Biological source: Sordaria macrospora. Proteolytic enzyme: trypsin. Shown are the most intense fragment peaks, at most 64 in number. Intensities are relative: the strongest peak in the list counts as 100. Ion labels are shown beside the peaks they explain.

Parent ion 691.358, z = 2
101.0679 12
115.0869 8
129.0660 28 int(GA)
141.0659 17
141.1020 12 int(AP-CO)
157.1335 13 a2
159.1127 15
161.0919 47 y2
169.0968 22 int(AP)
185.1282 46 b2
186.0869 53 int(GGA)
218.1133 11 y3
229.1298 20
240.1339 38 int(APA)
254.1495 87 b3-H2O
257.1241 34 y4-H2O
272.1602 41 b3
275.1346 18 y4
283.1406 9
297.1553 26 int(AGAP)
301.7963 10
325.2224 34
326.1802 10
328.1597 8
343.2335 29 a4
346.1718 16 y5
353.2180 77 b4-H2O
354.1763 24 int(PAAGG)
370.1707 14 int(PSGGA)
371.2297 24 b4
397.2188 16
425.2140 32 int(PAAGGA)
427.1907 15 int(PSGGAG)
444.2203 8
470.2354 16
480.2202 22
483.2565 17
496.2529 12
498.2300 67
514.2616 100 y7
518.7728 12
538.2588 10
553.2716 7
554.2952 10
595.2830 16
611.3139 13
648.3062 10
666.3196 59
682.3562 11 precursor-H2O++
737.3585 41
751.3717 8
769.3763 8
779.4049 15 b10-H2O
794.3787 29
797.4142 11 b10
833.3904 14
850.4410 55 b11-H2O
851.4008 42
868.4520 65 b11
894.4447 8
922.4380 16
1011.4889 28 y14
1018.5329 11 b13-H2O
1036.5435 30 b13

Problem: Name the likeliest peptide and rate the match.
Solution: LASVPSGGAGAPAAGGAA
Probability correct: 99%